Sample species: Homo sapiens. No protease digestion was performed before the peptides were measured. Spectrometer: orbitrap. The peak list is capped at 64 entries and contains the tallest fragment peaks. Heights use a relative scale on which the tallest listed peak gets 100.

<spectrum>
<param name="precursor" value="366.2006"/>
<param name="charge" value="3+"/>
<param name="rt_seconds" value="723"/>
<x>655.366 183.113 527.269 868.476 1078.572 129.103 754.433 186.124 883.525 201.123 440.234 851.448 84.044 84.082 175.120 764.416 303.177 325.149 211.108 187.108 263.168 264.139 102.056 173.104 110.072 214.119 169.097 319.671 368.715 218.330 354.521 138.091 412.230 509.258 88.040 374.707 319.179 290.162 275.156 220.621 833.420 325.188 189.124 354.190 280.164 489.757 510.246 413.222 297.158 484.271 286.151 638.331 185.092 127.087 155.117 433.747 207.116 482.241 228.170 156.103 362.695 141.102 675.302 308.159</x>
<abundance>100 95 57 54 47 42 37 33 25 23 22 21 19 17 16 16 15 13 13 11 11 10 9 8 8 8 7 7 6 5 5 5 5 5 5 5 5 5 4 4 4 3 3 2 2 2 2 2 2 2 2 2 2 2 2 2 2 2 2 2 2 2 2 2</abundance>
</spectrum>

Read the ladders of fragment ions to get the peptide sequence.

The neutral mass is 1095.580 Da for the 3+ precursor at m/z 366.2006.

y ladder as read from the C-terminus, with water plus a proton (19.018) as the base:
y1 175.120: +156.102 = R
y2 303.177: +128.057 = Q
y3 440.234: +137.057 = H
y4 527.269: +87.035 = S
y5 655.366: +128.097 = K
y6 754.433: +99.067 = V
y7 868.476: +114.043 = N
Gap from the last y ion to MH+: 228.11 = a gap that could be D + L/I, or E + V, or M + P

From these steps alone: <228.11>NVKSHQR.

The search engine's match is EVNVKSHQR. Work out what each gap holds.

Gap 228.11 -> EV (228.111)
Total: 1095.579 Da calculated, 1095.580 Da from the precursor.

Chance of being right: 99%
Annotation:
- 655.37: y5
- 527.27: y4
- 868.48: y7
- 754.43: y6
- 186.12: internal-VN-CO
- 201.12: a2
- 440.23: y3
- 851.45: y7-NH3
- 84.04: immonium E-H2O
- 84.08: immonium K-NH3
- 175.12: y1
- 303.18: y2
- 325.15: b3-H2O
- 211.11: b2-H2O
- 264.14: y4^2
- 102.06: a1
- 110.07: immonium H
- 214.12: internal-VN
- 319.67: y5-NH3^2
- 368.72: y6-H2O^2
- 509.26: y4-H2O
- 319.18: y5-H2O^2
- 290.16: y7^3
- 220.62: y3^2
- 510.25: y4-NH3
- 484.27: y8^2
- 286.15: y2-NH3
- 638.33: y5-NH3
- 228.17: internal-VK